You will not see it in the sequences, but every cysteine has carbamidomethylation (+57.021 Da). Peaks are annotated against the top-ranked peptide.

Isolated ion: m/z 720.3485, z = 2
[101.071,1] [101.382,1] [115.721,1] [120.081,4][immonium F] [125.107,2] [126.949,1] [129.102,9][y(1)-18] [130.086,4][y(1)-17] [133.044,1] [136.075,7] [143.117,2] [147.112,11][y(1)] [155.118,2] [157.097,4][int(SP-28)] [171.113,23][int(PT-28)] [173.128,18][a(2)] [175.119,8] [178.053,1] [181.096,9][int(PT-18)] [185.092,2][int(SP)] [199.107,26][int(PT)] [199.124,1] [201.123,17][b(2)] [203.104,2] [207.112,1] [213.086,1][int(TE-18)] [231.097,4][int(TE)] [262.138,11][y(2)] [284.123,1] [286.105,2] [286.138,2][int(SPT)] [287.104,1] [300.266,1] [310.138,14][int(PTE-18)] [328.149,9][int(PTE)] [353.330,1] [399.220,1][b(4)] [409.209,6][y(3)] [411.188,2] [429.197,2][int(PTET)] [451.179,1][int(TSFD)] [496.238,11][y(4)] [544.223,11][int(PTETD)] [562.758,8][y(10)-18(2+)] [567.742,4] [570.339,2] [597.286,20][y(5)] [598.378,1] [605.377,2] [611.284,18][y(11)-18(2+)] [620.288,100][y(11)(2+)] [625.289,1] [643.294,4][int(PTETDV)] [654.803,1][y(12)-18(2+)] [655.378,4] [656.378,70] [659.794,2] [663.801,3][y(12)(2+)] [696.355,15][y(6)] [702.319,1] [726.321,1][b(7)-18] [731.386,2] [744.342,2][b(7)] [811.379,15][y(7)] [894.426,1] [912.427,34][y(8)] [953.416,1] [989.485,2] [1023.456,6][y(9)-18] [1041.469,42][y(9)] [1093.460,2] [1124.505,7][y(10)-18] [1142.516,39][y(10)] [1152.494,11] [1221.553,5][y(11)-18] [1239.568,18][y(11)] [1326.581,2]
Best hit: LSPTETDVTSFDK
Est. probability: 99%
Modified residues: none
Precursor error: -0.2 ppm
Bond coverage: 12 of 12
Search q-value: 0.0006
Source protein: Sacsin/Nov domain-containing protein (DDB_G0268848, Q55EK6)
Residues: 701-713
Measured neutral mass: 1438.682 Da
Stretches of unproven order: none

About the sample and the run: Species in the dataset: Dictyostelium discoideum and Salmonella enterica subsp. enterica serovar Typhimurium str. 14028S. Recorded for this sample: fraction: gel slice 1. Digestion enzyme: trypsin. Note that the data were acquired on Q Exactive with HCD fragmentation.